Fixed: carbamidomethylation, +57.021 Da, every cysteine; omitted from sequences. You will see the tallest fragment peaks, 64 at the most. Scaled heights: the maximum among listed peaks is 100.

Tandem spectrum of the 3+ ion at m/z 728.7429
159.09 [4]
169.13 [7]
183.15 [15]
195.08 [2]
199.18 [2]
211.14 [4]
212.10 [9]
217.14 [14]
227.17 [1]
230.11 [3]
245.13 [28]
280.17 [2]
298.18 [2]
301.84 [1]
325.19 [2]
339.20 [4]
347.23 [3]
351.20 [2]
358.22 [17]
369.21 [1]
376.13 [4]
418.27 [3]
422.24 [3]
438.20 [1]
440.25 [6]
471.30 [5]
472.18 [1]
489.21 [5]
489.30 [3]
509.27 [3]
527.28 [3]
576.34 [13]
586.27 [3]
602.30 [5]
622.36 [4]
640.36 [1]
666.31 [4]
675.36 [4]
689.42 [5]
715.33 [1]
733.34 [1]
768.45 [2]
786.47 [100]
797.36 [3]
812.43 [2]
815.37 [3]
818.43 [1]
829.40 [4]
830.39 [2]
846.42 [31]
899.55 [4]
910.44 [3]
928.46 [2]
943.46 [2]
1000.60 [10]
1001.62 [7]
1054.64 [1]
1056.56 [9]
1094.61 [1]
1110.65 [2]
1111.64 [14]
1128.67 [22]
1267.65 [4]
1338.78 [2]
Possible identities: {"IMIIGM[+15.9949]GNPIQTLPISAASLK": "99%"}
Mods: oxidation on M6
Formula: C97H170N24O28S2
Calculated mass: 2183.2058 Da
Precursor mass error: +0.5 ppm
Intensity explained: 82%
Cleavages seen: 14 of 20
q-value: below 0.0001
Measured neutral mass: 2183.207 Da
Order not shown by the fragments: I1-M2, G5-M6, G7-N8, P9-I10, S19-K21
Peak assignments:
159.09 [4] unknown
169.13 [7] unknown
183.15 [15] int(PI-CO)
195.08 [2] unknown
199.18 [2] int(II-CO)
211.14 [4] int(PI)
212.10 [9] int(NP)
217.14 [14] a2
227.17 [1] int(II)
230.11 [3] int(QT)
245.13 [28] b2
280.17 [2] int(PIS-H2O)
298.18 [2] int(PIS)
301.84 [1] unknown
325.19 [2] int(NPI)
339.20 [4] int(PIQ)
347.23 [3] y3
351.20 [2] unknown
358.22 [17] b3
369.21 [1] int(PISA)
376.13 [4] int(GM[+15.9949]GN)
418.27 [3] y4
422.24 [3] unknown
438.20 [1] unknown
440.25 [6] int(PIQT)
471.30 [5] b4
472.18 [1] unknown
489.21 [5] unknown
489.30 [3] y5
509.27 [3] unknown
527.28 [3] int(PISAAS)
576.34 [13] y6
586.27 [3] unknown
602.30 [5] unknown
622.36 [4] unknown
640.36 [1] unknown
666.31 [4] unknown
675.36 [4] b6
689.42 [5] y7
715.33 [1] unknown
733.34 [1] unknown
768.45 [2] y8-H2O
786.47 [100] y8
797.36 [3] unknown
812.43 [2] unknown
815.37 [3] unknown
818.43 [1] a8
829.40 [4] b8-NH3
830.39 [2] unknown
846.42 [31] b8
899.55 [4] y9
910.44 [3] unknown
928.46 [2] unknown
943.46 [2] unknown
1000.60 [10] y10
1001.62 [7] unknown
1054.64 [1] unknown
1056.56 [9] b10
1094.61 [1] unknown
1110.65 [2] y11-H2O
1111.64 [14] y11-NH3
1128.67 [22] y11
1267.65 [4] b12-H2O
1338.78 [2] y13

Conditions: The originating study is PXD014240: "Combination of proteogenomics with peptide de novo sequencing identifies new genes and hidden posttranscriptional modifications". Species of origin: Sordaria macrospora. Conditions of this sample: strain: R19027 (wild type); genotype: wild type; genome: PRJNA391581; material: mycelium; time: 7 days; medium: BMM liquid medium; method: trypsin digestion, pH 8. The protease here was trypsin.